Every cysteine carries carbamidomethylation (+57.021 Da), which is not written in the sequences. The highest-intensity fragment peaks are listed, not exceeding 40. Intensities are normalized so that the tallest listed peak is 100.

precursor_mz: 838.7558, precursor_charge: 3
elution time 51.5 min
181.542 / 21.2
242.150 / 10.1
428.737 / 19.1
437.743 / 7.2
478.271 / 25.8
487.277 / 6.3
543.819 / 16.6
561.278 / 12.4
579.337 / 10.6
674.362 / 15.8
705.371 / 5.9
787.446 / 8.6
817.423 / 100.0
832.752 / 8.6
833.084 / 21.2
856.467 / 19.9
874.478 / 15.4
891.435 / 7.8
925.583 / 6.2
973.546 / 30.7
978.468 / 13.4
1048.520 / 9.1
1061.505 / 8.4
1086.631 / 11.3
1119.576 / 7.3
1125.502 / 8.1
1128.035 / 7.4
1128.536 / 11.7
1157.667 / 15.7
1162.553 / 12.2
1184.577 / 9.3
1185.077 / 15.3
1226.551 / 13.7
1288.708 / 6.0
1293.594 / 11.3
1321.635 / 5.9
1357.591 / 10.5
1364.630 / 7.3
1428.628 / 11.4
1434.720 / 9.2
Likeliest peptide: RFAADIISVLAMTM(ox)SGERECLK, probability 0.99
Calculated mass: 2513.2440 Da; Matched intensity: 88%; From protein: 26S proteasome non-ATPase regulatory subunit 2 (PSMD2, Q13200); Protein's organism: Homo sapiens; Precursor neutral mass: 2513.246 Da
Fragment assignments: b8-H2O++ 428.737; b8++ 437.743; b9-H2O++ 478.271; b9++ 487.277; b10++ 543.819; b5+ 561.278; b11++ 579.337; b6+ 674.362; y5+ 705.371; b7+ 787.446; p-CH4SO+++ 817.423; p-H2O+++ 832.752; p-NH3+++ 833.084; b8-H2O+ 856.467; b8+ 874.478; y7+ 891.435; b9+ 973.546; y8+ 978.468; y9-CH4SO+ 1061.505; b10+ 1086.631; y9+ 1125.502; b20++ 1128.035; b20++ isotope 1128.536; b11+ 1157.667; y10-CH4SO+ 1162.553; b21++ 1184.577; b21++ isotope 1185.077; y10+ 1226.551; b12+ 1288.708; y11-CH4SO+ 1293.594; y11+ 1357.591; y12-CH4SO+ 1364.630; y12+ 1428.628

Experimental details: The sample is from Homo sapiens. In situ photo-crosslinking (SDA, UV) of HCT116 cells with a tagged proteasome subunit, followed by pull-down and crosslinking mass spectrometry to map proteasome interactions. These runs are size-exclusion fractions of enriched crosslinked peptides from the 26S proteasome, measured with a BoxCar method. Experimental condition: treatment: in situ SDA crosslinking with UV; fraction: SEC fraction 7. The proteins were cleaved with trypsin. The measurements were made on Orbitrap Eclipse.